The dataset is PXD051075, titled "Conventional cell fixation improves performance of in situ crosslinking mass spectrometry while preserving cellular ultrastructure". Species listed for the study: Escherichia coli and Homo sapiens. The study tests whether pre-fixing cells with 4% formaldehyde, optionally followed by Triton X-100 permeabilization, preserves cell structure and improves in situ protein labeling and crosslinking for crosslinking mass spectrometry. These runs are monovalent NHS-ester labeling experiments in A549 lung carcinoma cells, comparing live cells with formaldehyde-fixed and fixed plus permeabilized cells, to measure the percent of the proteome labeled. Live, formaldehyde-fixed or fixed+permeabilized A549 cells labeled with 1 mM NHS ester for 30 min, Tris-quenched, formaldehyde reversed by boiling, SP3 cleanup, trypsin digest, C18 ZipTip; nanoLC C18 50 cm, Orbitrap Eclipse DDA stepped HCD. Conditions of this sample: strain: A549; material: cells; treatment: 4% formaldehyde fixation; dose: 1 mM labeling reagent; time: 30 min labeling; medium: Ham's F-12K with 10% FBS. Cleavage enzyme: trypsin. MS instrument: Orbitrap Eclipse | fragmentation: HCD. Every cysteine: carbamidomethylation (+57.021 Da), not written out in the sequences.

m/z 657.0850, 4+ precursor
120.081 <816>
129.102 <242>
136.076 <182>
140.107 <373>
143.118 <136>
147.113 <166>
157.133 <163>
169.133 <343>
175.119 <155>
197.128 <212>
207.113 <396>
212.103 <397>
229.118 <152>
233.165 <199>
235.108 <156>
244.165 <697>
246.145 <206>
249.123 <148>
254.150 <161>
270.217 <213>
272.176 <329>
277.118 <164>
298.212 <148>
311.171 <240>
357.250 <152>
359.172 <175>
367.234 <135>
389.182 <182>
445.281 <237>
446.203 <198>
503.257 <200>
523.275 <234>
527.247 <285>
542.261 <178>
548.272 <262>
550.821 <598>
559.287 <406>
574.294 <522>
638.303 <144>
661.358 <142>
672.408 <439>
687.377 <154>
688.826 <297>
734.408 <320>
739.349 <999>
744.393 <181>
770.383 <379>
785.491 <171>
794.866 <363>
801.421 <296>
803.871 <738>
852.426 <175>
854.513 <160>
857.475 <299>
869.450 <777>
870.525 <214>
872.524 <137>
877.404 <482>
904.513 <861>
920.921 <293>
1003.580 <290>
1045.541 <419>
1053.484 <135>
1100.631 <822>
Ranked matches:
1. K[+56.0262]LFIGGLSFETTDDSLREHFEK [0.75]
2. [+56.0262]-KLFIGGLSFETTDDSLREHFEK [0.05]
3. anything else [0.20]
Protein match: Heterogeneous nuclear ribonucleoprotein A3 (HNRNPA3, P51991) | Position in protein: 36-57
Assignments for the first candidate: 120.081 -> Imm-F, 129.102 -> y1-H2O+, 147.113 -> y1+, 157.133 -> a1+, 270.217 -> a2+, 298.212 -> b2+, 445.281 -> b3+, 523.275 -> y8++, 638.303 -> y10++, 672.408 -> b6+, 688.826 -> y11++, 739.349 -> y12++, 785.491 -> b7+, 794.866 -> y13-H2O++, 803.871 -> y13++, 854.513 -> b8-H2O+, 872.524 -> b8+, 877.404 -> y14++, 920.921 -> y15++, 1045.541 -> y8+